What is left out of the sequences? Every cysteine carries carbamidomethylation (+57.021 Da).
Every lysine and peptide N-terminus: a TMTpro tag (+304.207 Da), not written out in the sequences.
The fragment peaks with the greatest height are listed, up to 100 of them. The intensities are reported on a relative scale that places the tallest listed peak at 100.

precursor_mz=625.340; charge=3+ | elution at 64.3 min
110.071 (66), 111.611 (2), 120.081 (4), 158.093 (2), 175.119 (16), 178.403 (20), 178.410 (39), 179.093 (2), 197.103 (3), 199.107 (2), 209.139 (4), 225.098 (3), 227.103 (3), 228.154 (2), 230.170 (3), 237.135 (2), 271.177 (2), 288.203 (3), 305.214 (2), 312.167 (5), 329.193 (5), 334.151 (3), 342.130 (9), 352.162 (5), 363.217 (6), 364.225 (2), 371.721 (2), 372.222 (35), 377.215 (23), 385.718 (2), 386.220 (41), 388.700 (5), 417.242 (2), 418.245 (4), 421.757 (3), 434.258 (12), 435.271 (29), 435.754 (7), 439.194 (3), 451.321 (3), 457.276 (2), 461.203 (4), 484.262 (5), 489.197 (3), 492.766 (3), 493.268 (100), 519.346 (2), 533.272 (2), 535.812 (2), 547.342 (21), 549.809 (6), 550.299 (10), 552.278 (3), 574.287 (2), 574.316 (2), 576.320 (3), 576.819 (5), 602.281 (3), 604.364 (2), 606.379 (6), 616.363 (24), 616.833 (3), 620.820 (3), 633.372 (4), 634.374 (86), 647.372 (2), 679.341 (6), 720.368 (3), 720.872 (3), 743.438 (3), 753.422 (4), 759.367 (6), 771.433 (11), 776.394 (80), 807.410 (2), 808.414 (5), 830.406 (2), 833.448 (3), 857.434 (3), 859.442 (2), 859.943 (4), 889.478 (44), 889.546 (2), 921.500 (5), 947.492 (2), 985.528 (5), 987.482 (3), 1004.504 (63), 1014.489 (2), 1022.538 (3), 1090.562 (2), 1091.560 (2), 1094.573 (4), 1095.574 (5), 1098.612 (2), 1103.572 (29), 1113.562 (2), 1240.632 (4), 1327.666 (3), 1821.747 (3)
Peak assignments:
110.071  imm(H)
120.081  imm(F)
158.093  y(1)-17
175.119  y(1)
197.103  internal SH-28
199.107  internal PE-28
209.139  internal HV-28
225.098  internal SH
227.103  internal PE
237.135  internal HV
271.177  y(2)-17
288.203  y(2)
305.214  whole tag
342.130  internal PED
352.162  internal HVD
377.215  b(4)-18^2
386.220  b(4)^2
388.700  y(6)^2
418.245  y(3)-17
434.258  b(1)
435.271  y(3)
435.754  b(5)^2
439.194  internal SHVD
484.262  b(6)-18^2
489.197  internal PEDF
493.268  b(6)^2
519.346  a(2)
533.272  y(4)-17
547.342  b(2)
549.809  b(7)^2
550.299  y(4)
602.281  internal PEDFL
606.379  a(3)
616.363  b(3)-18
620.820  y(10)^2
634.374  b(3)
679.341  y(5)
720.368  b(10)^2
720.872  y(12)^2
743.438  a(4)
753.422  b(4)-18
759.367  y(6)-17
771.433  b(4)
776.394  y(6)
889.478  y(7)
985.528  b(6)
987.482  y(8)-17
1004.504  y(8)
1098.612  b(7)
1103.572  y(9)
1240.632  y(10)
1327.666  y(11)
Matches:
1. ELSHVDLPEDFLR | 0.99
Backbone bonds with an ion: 12 of 12; Taxon: Homo sapiens; Neutral mass: 1872.998 Da; Residues the ladder does not order: none

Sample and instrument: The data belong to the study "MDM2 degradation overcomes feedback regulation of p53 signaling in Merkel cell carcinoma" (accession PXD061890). Organism(s): Homo sapiens. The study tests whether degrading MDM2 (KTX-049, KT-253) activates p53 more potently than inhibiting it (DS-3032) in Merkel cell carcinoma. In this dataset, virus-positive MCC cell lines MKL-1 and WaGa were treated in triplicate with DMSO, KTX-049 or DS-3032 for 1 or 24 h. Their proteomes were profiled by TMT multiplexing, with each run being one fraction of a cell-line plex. Enzyme used for proteolysis: trypsin. Instrument: Orbitrap Fusion Lumos, HCD.